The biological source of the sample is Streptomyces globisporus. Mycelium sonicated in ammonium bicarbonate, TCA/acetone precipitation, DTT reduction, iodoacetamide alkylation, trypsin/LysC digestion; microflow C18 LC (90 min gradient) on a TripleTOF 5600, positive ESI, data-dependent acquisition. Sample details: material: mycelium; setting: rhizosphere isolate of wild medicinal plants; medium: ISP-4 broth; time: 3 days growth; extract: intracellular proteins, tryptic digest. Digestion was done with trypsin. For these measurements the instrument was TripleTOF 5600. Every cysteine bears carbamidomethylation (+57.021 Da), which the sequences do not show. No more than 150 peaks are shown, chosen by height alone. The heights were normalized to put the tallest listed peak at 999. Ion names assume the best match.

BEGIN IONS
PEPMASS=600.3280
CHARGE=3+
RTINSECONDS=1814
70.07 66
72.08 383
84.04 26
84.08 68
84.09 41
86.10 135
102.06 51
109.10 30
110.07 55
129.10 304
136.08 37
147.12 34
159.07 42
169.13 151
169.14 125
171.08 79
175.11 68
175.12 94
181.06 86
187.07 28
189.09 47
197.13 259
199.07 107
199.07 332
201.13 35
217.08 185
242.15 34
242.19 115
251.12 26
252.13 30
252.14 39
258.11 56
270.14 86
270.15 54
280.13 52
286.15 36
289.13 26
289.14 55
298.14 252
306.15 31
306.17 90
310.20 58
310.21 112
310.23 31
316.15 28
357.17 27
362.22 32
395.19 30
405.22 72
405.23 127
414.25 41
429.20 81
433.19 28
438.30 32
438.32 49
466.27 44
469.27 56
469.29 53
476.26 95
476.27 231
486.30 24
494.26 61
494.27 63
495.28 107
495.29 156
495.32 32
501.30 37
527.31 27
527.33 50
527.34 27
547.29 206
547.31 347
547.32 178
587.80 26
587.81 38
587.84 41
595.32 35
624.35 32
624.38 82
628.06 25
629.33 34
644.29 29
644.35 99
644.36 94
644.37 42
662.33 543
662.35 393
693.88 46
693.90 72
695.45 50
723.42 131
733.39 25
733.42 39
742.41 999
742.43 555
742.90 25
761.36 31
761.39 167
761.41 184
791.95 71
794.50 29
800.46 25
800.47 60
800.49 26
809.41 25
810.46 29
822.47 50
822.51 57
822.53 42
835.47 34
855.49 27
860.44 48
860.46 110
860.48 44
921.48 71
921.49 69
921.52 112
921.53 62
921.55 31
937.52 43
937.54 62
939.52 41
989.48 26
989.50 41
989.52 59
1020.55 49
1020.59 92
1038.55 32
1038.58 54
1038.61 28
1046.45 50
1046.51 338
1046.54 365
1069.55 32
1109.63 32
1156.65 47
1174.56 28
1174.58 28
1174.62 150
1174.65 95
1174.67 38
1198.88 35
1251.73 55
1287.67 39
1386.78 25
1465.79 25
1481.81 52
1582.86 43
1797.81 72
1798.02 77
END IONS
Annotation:
306.17,y(2)+
405.23,y(3)+
476.27,y(4)+
547.31,y(5)+
662.33,y(6)+
761.39,y(7)+
860.46,y(8)+
989.50,y(9)+
1046.54,y(10)+
1174.62,y(11)+
587.81,y(11)++
644.36,y(12)++
1386.78,y(13)+
693.90,y(13)++
742.41,y(14)++
495.28,y(14)+++
791.95,y(15)++
835.47,y(16)++
217.08,b(2)+
316.15,b(3)+
810.46,b(8)+
939.52,b(9)+
1038.58,b(10)+
662.35,b(13)++
289.13,y(2)-NH3+
1465.79,y(14)-H2O+
733.42,y(14)-H2O++
199.07,b(2)-H2O+
298.14,b(3)-H2O+
395.19,b(4)-H2O+
494.26,b(5)-H2O+
921.49,b(9)-H2O+
1020.59,b(10)-H2O+
189.09,a(2)+
169.13,internal-VP-CO
197.13,internal-VP
242.15,internal-AAV
258.11,internal-DAA
310.21,internal-PVL
357.17,internal-VDAA
70.07,imm(P)
72.08,imm(V)
84.04,imm(E-H2O)
84.08,imm(K-NH3)
86.10,imm(L/I)
Best hit: ESVPVLKGEVVDAAVMR (confident)
Mods: none | Molecular formula: C78H135N21O25S | Calculated mass: 1797.9659 Da | Precursor error: -2.1 ppm | Measured neutral mass: 1797.962 Da | Order not fixed by the main ion series: M16-R17